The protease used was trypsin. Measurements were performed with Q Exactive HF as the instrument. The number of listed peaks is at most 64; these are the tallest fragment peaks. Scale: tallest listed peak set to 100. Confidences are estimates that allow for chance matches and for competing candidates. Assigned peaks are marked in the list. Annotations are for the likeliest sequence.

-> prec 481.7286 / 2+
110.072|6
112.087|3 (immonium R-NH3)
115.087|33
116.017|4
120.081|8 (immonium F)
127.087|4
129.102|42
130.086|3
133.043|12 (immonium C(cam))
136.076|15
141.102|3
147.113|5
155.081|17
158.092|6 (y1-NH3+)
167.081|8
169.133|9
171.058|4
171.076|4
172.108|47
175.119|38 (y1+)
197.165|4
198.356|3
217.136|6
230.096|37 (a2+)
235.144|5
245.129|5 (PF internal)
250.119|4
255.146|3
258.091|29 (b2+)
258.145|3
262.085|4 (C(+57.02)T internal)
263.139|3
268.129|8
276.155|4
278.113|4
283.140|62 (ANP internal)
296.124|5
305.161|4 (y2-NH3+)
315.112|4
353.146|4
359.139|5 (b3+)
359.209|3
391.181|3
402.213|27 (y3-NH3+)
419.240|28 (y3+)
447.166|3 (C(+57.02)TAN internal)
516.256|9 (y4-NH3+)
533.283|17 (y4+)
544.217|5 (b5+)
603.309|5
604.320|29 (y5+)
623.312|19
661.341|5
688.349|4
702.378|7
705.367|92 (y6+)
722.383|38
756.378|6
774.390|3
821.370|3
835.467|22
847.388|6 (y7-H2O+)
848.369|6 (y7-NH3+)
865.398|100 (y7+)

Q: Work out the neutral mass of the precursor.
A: It comes to 961.443 Da, via (m/z − 1.00728) × 2.

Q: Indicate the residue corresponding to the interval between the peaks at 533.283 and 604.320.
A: The gap comes to 71.037. The residue that fits is alanine (A), residue mass 71.037.

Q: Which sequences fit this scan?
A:
- PC(+57.02)TANPFR 99%

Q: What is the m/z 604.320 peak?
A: The peak at m/z 604.320 comes from y5+, that is, the last 5 residues (ANPFR), charge 1+.

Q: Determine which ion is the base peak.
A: The peak at m/z 865.398 comes from y7+, that is, the last 7 residues (CTANPFR), charge 1+.

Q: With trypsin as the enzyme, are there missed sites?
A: None present.

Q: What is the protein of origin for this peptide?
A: Mucin-5AC (MUC5AC, P98088), residues 1080 to 1087 (not unique: other genes encoding it, 1).